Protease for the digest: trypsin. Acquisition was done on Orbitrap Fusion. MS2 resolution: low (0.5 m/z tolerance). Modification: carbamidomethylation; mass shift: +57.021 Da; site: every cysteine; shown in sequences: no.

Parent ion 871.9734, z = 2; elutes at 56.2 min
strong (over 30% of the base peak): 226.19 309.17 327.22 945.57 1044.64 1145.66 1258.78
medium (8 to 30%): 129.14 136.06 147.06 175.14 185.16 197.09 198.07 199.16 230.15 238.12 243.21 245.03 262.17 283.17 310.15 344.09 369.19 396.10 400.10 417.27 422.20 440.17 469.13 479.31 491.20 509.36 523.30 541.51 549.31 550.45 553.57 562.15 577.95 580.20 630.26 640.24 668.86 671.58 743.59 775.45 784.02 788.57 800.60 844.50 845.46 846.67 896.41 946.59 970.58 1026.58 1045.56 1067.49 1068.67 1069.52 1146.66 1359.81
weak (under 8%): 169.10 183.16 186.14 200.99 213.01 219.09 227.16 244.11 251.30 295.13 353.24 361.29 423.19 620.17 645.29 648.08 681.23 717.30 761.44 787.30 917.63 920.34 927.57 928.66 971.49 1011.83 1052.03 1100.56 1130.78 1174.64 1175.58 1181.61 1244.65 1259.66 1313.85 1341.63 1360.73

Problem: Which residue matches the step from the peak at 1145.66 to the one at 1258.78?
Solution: The gap equals 113.12 and corresponds to leucine or isoleucine (L/I), which has a residue mass of 113.08.

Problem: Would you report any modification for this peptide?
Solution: No modifications to list.

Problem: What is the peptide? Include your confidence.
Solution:
1. ASPQTLTVTTINVNGAR [99%]

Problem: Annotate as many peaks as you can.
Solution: y11 at 1145.66, y9 at 945.57, y10 at 1044.64, y12 at 1258.78, y6 or y12²⁺ at 630.26, y9 M+1 at 946.59, y7 at 743.59, y8 at 844.50, y10 M+1 at 1045.56, y1 at 175.14, y11 M+1 at 1146.66, y13 at 1359.81, y4 at 417.27, y10-H2O at 1026.58, b3-H2O at 238.12, y12 M+1 at 1259.66, y13 M+1 at 1360.73, y9-H2O at 927.57

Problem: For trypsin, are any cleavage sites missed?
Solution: Zero missed sites.

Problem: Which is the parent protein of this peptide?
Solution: Exodeoxyribonuclease III Xth (MSMEI_1617, I7G647), residues 2 to 18.

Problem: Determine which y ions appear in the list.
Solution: y1, y4, y7, y8, y9, y10, y11, y12 and y13.